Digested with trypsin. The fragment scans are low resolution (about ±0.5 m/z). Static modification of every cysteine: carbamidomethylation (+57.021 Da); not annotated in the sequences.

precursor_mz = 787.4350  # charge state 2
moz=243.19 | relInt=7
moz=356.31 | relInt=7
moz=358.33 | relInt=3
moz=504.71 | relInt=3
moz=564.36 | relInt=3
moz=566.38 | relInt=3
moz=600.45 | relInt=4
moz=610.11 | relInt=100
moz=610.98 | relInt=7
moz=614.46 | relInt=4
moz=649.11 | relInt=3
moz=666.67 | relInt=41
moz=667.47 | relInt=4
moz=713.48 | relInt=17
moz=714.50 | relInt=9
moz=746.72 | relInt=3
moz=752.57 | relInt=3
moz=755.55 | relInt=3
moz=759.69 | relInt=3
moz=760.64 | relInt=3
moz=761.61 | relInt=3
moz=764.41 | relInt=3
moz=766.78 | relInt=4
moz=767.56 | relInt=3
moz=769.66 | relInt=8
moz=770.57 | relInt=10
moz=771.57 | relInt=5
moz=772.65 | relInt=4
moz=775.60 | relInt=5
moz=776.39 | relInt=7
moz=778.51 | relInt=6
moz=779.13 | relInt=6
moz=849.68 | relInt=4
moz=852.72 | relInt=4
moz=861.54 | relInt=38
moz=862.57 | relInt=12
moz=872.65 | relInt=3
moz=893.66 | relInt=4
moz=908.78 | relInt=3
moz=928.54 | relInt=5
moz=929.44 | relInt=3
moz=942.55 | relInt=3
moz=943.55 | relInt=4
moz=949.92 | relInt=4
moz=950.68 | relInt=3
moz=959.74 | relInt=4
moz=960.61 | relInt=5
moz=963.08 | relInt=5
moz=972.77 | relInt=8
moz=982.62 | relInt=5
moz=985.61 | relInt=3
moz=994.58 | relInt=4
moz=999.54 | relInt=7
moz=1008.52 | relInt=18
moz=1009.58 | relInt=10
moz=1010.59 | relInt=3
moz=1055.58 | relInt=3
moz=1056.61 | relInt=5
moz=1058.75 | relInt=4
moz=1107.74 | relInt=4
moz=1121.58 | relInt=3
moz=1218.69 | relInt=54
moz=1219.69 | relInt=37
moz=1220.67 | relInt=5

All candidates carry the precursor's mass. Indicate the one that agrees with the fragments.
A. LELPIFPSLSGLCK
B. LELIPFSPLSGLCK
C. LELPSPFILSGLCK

LELPIFPSLSGLCK, listed as A. Matches (b and y ions) = 14 for A, 12 for B and 8 for C.

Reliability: 0.99
Labelled peaks: 564.36 (y5+), 764.41 (y7+), 861.54 (y8+), 1008.52 (y9+), 1121.58 (y10+), 1218.69 (y11+), 610.11 (y11++), 666.67 (y12++), 243.19 (b2+), 356.31 (b3+), 566.38 (b5+), 713.48 (b6+), 1010.59 (b9+), 982.62 (a9+), 778.51 (prec-H2O++), 714.50 (b6+ M+1), 862.57 (y8+ M+1), 1009.58 (y9+ M+1), 1219.69 (y11+ M+1)